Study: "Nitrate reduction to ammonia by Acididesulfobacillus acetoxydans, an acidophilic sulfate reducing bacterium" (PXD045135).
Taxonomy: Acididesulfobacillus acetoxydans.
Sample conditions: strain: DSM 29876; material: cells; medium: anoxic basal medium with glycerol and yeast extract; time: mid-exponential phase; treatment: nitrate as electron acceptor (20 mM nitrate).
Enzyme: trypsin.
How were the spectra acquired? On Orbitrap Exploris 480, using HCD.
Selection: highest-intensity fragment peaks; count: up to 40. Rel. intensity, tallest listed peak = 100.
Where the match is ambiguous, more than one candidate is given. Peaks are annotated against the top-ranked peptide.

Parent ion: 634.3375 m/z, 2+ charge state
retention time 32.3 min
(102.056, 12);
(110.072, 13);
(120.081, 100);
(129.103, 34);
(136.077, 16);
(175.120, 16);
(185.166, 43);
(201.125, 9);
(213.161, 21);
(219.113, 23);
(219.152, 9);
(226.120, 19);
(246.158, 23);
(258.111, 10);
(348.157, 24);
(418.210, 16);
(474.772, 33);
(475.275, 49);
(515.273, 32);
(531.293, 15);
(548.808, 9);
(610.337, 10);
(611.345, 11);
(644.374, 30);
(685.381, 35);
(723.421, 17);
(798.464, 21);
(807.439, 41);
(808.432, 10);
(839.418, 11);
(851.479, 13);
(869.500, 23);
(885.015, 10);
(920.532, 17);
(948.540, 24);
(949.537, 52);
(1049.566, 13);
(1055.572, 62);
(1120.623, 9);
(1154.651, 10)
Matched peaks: Imm-F 120.081; y7 807.439; y6 644.374; b3 348.157; b2 219.113; y2 246.158; y8 920.532; Imm-Y 136.077; y4 418.210; y1 175.120; y5 531.293; y9 1049.566; Imm-E 102.056; y10 1120.623
Peptide: FAELYLIGDAR (99%)
Formula: C59H90N14O17; Intensity explained: 38%; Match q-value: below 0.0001; Residues whose order the peaks leave open: G8-D9